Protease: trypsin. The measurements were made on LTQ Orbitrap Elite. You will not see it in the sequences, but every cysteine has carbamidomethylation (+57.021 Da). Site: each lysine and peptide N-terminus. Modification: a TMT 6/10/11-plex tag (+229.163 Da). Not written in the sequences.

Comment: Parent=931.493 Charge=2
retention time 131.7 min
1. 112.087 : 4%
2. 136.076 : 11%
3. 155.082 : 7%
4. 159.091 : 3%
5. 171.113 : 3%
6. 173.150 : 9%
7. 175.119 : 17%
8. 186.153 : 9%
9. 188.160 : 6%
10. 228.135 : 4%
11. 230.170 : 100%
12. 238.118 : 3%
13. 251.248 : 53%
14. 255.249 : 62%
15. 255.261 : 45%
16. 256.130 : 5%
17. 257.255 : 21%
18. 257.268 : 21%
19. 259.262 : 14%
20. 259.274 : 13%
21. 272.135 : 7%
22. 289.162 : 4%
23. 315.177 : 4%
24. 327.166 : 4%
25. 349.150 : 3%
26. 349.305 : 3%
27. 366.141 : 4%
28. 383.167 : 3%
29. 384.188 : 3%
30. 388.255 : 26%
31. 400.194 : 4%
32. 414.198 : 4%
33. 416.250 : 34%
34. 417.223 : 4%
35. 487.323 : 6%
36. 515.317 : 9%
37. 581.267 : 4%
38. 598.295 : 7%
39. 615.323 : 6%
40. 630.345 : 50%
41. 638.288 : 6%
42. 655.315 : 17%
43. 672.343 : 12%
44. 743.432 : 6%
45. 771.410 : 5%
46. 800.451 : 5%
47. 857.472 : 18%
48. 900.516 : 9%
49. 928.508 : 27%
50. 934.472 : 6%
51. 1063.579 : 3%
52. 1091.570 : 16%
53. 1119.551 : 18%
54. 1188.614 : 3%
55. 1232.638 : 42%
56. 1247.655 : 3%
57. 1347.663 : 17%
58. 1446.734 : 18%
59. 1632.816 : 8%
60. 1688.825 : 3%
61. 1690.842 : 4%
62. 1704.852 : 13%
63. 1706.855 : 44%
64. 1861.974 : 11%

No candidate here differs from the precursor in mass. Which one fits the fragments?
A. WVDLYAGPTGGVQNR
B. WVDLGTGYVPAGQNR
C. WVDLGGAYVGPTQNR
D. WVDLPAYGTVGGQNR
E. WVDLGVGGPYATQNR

WVDLGGAYVGPTQNR, labeled C.

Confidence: almost certain, 99%
Peak annotations: 230.170 (cleaved tag), 630.345 (b(3)), 1232.638 (y(12)), 416.250 (b(1)), 928.508 (b(7)), 388.255 (a(1)), 857.472 (b(6)), 1446.734 (y(14)), 1119.551 (y(11)), 1347.663 (y(13)), 655.315 (y(6)-NH3), 175.119 (y(1)), 1091.570 (b(8)), 672.343 (y(6)), 1861.974 (p), 136.076 (imm Y), 515.317 (b(2)), 900.516 (a(7)), 272.135 (y(2)-NH3), 598.295 (y(5)-NH3), 155.082 (int. GP), 487.323 (a(2)), 743.432 (b(4)), 934.472 (y(8)), 615.323 (y(5)), 771.410 (y(7)), 800.451 (b(5)), 256.130 (int. GPT), 417.223 (y(3)), 289.162 (y(2)), 228.135 (int. LGG), 112.087 (imm R-NH3), 400.194 (y(3)-NH3), 327.166 (int. PTQ), 171.113 (int. LG), 238.118 (int. GPT-H2O), 384.188 (int. GPTQ), 1247.655 (b(10)), 349.150 (int. GGAY), 1063.579 (a(8)), 159.091 (imm W)